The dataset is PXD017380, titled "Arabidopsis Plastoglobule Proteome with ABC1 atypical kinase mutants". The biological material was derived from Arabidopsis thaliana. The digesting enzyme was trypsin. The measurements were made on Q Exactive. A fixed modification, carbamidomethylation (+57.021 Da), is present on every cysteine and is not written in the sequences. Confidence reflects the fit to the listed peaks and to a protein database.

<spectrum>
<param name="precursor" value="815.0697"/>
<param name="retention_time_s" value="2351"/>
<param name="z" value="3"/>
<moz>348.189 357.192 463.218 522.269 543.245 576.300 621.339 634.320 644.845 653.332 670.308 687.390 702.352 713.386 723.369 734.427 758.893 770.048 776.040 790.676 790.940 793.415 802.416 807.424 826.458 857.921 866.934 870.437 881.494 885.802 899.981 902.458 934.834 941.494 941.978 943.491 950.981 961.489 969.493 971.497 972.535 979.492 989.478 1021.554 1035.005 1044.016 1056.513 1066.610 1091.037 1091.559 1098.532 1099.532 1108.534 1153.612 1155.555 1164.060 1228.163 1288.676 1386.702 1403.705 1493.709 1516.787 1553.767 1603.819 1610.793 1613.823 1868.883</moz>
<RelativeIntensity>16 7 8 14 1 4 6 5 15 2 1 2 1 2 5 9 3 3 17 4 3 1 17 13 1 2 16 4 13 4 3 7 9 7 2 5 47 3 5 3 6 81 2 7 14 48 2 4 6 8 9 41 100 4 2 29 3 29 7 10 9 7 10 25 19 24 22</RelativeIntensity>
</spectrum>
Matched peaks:
- 348.189: y4
- 463.218: y5
- 543.245: b5
- 576.300: y6
- 644.845: y11 2+
- 702.352: y12 2+
- 723.369: y7
- 758.893: y13 2+
- 793.415: y14-H2O 2+
- 802.416: y14 2+
- 857.921: y15-H2O 2+
- 866.934: y15 2+
- 870.437: y8
- 902.458: y16 2+
- 941.978: y17-H2O 2+
- 950.981: y17 2+
- 969.493: y9
- 979.492: y18 2+
- 1035.005: y19-H2O 2+
- 1044.016: y19 2+
- 1099.532: y20-H2O 2+
- 1108.534: y20 2+
- 1164.060: y21-NH3 2+
- 1288.676: y11
- 1403.705: y12
- 1516.787: y13
- 1603.819: y14
Proposed peptide: VQEEGPAESLDYRVFFLDGSGK
ID confidence: 99%
Other candidates: none
Mods: none | Molecular formula: C109H163N27O37 | Explained intensity: 66% | Backbone bonds with an ion: 16 of 21 | Residues the ladder does not order: V1-Q2, Y12-R13, G19-K22